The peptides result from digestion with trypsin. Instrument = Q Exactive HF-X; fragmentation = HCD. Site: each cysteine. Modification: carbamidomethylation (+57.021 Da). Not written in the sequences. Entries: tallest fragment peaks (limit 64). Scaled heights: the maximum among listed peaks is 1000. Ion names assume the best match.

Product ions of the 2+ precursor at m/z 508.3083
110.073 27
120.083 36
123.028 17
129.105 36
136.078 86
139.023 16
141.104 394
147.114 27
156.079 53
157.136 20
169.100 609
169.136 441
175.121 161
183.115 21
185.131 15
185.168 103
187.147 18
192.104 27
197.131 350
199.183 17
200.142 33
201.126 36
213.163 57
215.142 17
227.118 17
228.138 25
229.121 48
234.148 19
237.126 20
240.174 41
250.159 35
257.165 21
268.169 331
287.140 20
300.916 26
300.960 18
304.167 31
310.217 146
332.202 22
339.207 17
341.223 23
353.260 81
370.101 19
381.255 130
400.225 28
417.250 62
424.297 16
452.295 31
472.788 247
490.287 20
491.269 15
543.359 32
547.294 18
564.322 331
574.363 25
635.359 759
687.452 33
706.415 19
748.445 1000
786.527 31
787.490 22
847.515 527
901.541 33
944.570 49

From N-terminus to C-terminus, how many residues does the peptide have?
Peptide length = 9 residues.

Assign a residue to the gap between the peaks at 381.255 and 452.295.
The residue matching the gap of 71.040 is alanine (A), residue mass 71.037.

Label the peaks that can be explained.
175.121	y1 +R
304.167	y2 +E
417.250	y3 +L
564.322	y4 +F
635.359	y5 +A
748.445	y6 +L
847.515	y7 +V
944.570	y8 +P
472.788	y8^2+
169.100	b2 +AP
268.169	b3 +V
381.255	b4 +L
452.295	b5 +A
287.140	y2-NH3
400.225	y3-NH3
547.294	y4-NH3
250.159	b3-H2O
141.104	a2
240.174	a3
353.260	a4
424.297	a5
157.136	int(LA-CO)
169.136	int(PV-CO)
185.131	int(LA)
185.168	int(VL-CO)
197.131	int(PV)
213.163	int(VL)
310.217	int(PVL)
332.202	int(LAF)
120.083	imm(F)

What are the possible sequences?
1. APVLAFLER (confident, 99%)

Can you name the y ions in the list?
y1, y2, y3, y4, y5, y6, y7 and y8.

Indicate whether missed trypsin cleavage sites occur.
None.